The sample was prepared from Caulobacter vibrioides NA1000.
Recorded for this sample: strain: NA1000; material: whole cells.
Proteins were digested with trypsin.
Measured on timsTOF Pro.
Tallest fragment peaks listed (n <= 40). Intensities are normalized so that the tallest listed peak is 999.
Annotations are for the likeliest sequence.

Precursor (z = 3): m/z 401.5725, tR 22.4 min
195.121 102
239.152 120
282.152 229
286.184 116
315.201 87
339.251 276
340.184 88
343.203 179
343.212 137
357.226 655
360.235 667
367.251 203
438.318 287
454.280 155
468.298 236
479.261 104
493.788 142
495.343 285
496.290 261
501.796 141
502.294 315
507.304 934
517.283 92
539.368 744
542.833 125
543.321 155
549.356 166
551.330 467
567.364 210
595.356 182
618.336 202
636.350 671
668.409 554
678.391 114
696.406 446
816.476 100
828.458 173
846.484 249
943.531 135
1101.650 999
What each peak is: 360.235 y3 +GKR, 507.304 y4 +F, 636.350 y5 +E, 846.484 y7 +PL, 501.796 y8++ +R, 1101.650 y9 +V, 551.330 y9++, 357.226 b3 +TVR, 454.280 b4 +P, 567.364 b5 +L, 696.406 b6 +E, 286.184 y2-NH3, 343.212 y3-NH3, 618.336 y5-H2O, 549.356 b5-H2O, 678.391 b6-H2O, 539.368 a5, 668.409 a6, 340.184 int(PLE), 496.290 int(RPLE)
Matches:
1. TVRPLEFGKR	near certain
Modifications: none
Elemental formula: C54H91N17O14
Calculated monoisotopic mass: 1201.6931 Da
Precursor mass error: +2.1 ppm
Backbone bonds with an ion: 7 of 9
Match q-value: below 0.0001
Protein match: TonB-dependent receptor (CCNA_01830, A0A0H3CAE7)